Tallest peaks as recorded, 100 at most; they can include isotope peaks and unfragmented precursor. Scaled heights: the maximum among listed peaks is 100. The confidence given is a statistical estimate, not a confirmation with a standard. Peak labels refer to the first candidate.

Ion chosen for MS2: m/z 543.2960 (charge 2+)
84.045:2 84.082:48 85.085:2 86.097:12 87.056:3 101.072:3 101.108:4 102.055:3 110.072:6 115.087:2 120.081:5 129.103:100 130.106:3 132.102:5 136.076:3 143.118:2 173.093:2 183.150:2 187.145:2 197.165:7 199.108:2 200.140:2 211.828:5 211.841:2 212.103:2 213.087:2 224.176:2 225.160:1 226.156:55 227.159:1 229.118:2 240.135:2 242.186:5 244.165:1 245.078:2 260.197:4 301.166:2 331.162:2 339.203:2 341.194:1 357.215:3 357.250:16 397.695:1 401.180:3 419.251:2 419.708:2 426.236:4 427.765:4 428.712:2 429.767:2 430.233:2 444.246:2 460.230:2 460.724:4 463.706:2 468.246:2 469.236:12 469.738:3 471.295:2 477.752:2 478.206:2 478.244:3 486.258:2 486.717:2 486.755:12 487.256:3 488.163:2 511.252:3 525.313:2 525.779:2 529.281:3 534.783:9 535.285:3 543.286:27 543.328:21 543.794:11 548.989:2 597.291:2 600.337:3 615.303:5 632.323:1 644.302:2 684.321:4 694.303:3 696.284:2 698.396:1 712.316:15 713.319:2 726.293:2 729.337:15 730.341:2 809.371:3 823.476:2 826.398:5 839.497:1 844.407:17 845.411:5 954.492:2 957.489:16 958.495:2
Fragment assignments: immonium K-NH3 = 84.082, y7+ = 844.407, y3+ = 357.250, y8+ = 957.489, b6-NH3+ = 712.316, b6+ = 729.337, b4-NH3+ = 469.236, immonium L/I = 86.097, p-NH3++ = 534.783, b2+ = 242.186, b7+ = 826.398, y7+ isotope = 845.411, y1+ = 132.102, b5+ = 615.303, a1+ = 101.108, y2+ = 260.197, b3+ = 357.215, y5+ = 600.337, p-NH3++ isotope = 535.285, immonium E = 102.055, b7-NH3+ = 809.371, immonium N = 87.056, b3-H2O+ = 339.203, b6-NH3+ isotope = 713.319, y8+ isotope = 958.495, b2-H2O+ = 224.176, y4+ = 471.295, immonium E-H2O = 84.045, immonium K-NH3 isotope = 85.085, b5-H2O+ = 597.291, b4+ = 486.258, b8+ = 954.492, b8++ = 477.752, b6+ isotope = 730.341, internal-DEEN = 488.163, b4-H2O+ = 468.246, b2-NH3+ = 225.160
Peptide call: KLDEENPKI (prob. 99%)
Mods: none; Monoisotopic mass: 1084.5764 Da; Matched intensity: 40%; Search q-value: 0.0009; From protein: AT-rich interactive domain-containing protein 4A (ARID4A, P29374); Protein positions: 731-739; Species: Homo sapiens; Precursor neutral mass: 1084.577 Da; Stretches of unproven order: none

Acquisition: The sample was prepared from Homo sapiens. The sample: strain: HAP1; material: cultured cells; extract: HLA class I immunopeptides (W6/32 immunoprecipitation). No protease was used to prepare these peptides. Instrument = Q Exactive HF; fragmentation = HCD.